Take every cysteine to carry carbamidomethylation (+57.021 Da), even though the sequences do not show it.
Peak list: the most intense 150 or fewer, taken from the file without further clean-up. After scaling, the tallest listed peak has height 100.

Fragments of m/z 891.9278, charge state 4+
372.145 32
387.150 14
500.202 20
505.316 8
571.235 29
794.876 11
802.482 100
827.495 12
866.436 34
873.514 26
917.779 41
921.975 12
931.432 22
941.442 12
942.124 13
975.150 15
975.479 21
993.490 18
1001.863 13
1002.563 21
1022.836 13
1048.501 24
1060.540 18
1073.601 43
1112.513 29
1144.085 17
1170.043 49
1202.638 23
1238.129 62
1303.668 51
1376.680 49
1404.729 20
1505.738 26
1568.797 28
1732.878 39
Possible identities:
1. (ac)-AEEQAATAM(ox)ETSAVEKQPETTTEAEAPSLTTKR	0.99
Molecular formula: C146H242N40O61S; Cleavages seen: 16 of 32; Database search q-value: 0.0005; Residues whose order the peaks leave open: A1-E3, T7-A8, M9-E10, T11-S12, A13-Q17, P18-T20, P27-L29, T30-R33
Peak labels:
- 372.145: b3
- 387.150: internal EEQ
- 500.202: b4
- 505.316: y4
- 571.235: b5
- 802.482: y7
- 866.436: y16 2+
- 873.514: y8
- 917.779: y25 3+
- 921.975: y17-NH3 2+
- 975.150: y27 3+
- 975.479: y27 3+ iso1
- 1002.563: y9
- 1073.601: y10
- 1144.085: y21 2+
- 1202.638: y11
- 1238.129: y23 2+
- 1303.668: y12
- 1404.729: y13

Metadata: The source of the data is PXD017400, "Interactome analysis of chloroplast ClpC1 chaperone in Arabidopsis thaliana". Sample: Arabidopsis thaliana. In vivo substrate trapping of the chloroplast chaperone CLPC1 in Arabidopsis thaliana. Rosette leaf extracts from plants expressing STREPII-tagged CLPC1 wild type or a Walker B trap mutant were affinity purified and analysed by gel-slice LC-MS/MS to find enriched interactors. Strep-Tactin XT affinity purification, SDS-PAGE, 6 gel slices per lane, in-gel trypsin digestion, nanoLC C18 100 min gradient, Q Exactive data-dependent MS/MS. Recorded for this sample: material: rosette leaf, StrepTactin affinity eluate. Proteolysis: trypsin. Instrument = Q Exactive.